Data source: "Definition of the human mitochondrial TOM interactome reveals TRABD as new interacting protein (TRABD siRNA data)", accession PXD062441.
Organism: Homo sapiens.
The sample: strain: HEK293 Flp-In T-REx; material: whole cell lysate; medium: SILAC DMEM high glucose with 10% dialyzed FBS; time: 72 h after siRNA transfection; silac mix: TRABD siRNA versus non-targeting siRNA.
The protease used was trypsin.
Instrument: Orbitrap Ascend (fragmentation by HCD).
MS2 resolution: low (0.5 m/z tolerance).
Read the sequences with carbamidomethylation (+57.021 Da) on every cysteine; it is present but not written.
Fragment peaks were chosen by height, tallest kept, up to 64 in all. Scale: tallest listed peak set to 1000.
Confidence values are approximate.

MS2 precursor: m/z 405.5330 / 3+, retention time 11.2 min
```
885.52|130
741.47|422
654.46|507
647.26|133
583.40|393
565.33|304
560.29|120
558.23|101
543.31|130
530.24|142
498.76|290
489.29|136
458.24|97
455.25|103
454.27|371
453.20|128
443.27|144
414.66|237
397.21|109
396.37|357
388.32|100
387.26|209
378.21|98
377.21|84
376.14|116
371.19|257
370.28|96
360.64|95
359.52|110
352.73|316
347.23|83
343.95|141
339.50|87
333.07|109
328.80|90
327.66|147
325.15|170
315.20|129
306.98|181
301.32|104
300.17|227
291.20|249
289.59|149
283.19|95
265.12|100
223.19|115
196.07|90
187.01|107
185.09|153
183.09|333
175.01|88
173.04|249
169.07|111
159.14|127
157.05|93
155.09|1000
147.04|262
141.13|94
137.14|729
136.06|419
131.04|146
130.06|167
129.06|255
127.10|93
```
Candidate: EAEGSSAEYK(+8.01)K(+8.01)
Estimated confidence: high
Molecular formula: C38[13C]12H79N9[15N]4O21 | Matched intensity: 44% | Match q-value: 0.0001 | From protein: Nuclear autoantigenic sperm protein (NASP, P49321) | Location: 627-637 | Protein's organism: Homo sapiens
Fragment assignments: immonium Y at 136.06; y1-H2O+ at 137.14; y1+ at 155.09; b2-H2O+ at 183.09; y2+ at 291.20; y5++ at 327.66; y6++ at 371.19; b4+ at 387.26; y8++ at 443.27; y3+ at 454.27; y3+ 13C at 455.25; y10++ or b6-H2O+ at 543.31; y4+ at 583.40; y5+ at 654.46; y6+ at 741.47; y8+ at 885.52